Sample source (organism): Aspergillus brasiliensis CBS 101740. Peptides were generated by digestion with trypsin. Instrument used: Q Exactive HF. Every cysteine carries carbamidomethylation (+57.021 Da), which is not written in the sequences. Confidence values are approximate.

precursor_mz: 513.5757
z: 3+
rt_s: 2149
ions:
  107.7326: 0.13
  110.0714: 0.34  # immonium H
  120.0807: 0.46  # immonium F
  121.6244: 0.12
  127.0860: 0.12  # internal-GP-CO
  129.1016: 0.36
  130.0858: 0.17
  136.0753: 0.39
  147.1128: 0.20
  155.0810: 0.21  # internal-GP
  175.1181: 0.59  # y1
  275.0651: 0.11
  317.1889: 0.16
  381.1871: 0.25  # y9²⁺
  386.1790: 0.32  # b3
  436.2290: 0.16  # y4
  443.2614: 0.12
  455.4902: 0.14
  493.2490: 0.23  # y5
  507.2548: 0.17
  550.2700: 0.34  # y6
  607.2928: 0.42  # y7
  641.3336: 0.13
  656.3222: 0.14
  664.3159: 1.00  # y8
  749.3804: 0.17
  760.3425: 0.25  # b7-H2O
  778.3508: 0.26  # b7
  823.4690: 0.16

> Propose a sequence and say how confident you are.
  TFHFSTGPGGGGGGFR [near certain, 99%]

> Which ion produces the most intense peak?
m/z 664.3159 is y8: the last 8 residues (GGGGGGFR), charge 1+.

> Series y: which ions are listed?
y1, y4, y5, y6, y7, y8 and y9.